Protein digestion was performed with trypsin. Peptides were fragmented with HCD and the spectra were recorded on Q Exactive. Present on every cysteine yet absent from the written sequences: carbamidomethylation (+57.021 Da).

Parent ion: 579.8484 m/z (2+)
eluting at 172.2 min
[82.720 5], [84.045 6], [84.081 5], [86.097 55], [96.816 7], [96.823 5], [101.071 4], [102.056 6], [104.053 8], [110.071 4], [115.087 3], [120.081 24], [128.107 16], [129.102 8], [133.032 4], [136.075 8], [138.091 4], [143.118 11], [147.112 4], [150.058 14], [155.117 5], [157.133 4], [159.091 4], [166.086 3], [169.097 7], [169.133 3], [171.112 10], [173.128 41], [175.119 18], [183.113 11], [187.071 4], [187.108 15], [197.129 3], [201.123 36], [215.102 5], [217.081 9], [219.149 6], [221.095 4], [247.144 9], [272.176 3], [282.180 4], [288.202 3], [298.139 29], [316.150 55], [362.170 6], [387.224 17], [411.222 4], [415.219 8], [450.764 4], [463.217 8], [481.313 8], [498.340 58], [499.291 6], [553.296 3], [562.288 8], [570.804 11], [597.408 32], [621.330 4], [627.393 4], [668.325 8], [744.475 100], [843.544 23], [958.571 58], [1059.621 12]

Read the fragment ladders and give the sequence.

Precursor m/z 579.8484 at 2+ works out to 1157.682 Da neutral mass.

Start at 19.018 (water plus a proton) and follow the y series from the C-terminus:
y1 175.119: +156.101 = R
y2 288.202: +113.083 = L/I
y4 498.340: +210.138 = a gap consistent with L/I + P
y5 597.408: +99.068 = V
y6 744.475: +147.067 = F
y7 843.544: +99.069 = V
y8 958.571: +115.027 = D
y9 1059.621: +101.050 = T
From the final y ion to the full peptide (MH+): 99.07 = V

b ions: N-terminus first, starting mass one proton (1.007):
b2 201.123: +200.116 = a gap consistent with L/I + S, or T + V
b3 316.150: +115.027 = D
b4 415.219: +99.069 = V
b5 562.288: +147.069 = F

Result: VTDVFV(210.138 Da)LR, incomplete where a mass is shown. L is written for L/I.

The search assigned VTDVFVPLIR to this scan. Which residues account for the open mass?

The gap of 210.138 is PL, calculated 210.137.
Its calculated mass is 1157.681 Da, and the precursor gives 1157.682.

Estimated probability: 0.99
Ions assigned: 86.097 imm L/I | 120.081 imm F | 169.133 internal VP-CO | 173.128 a_2+ | 175.119 y_1+ | 183.113 b_2-H2O+ | 187.108 internal DV-CO | 197.129 internal VP | 201.123 b_2+ | 215.102 internal DV | 217.081 internal TD | 219.149 internal VF-CO | 247.144 internal VF | 288.202 y_2+ | 298.139 b_3-H2O+ | 316.150 b_3+ | 362.170 internal DVF | 387.224 a_4+ | 415.219 b_4+ | 463.217 internal TDVF | 481.313 y_4-NH3+ | 498.340 y_4+ | 562.288 b_5+ | 597.408 y_5+ | 744.475 y_6+ | 843.544 y_7+ | 958.571 y_8+ | 1059.621 y_9+